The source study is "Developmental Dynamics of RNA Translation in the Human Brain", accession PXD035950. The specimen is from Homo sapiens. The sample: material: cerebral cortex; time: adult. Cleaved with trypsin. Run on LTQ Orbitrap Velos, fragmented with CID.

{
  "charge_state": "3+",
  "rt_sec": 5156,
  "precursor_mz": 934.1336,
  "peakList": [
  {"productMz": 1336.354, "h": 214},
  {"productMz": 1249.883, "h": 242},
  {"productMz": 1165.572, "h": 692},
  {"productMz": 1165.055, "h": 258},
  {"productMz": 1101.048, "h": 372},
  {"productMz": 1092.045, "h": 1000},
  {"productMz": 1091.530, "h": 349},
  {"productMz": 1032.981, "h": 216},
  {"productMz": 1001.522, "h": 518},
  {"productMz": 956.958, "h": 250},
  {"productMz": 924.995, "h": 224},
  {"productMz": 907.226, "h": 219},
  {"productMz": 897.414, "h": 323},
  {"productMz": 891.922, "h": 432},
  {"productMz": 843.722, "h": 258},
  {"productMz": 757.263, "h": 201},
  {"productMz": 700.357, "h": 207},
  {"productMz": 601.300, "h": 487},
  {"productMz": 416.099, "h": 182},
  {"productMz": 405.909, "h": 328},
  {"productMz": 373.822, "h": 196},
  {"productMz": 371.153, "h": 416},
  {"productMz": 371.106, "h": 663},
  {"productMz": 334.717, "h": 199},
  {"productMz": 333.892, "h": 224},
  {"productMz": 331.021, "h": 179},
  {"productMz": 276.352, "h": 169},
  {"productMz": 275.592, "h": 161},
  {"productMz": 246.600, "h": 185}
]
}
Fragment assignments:
- y(5), 601.30
- y(6), 700.36
- y(9), 1001.52
- b(8), 897.41
First choice: VFQSSANYAENFIQSIISTVEPAQ[+0.9840]R
How sure: about even, 55%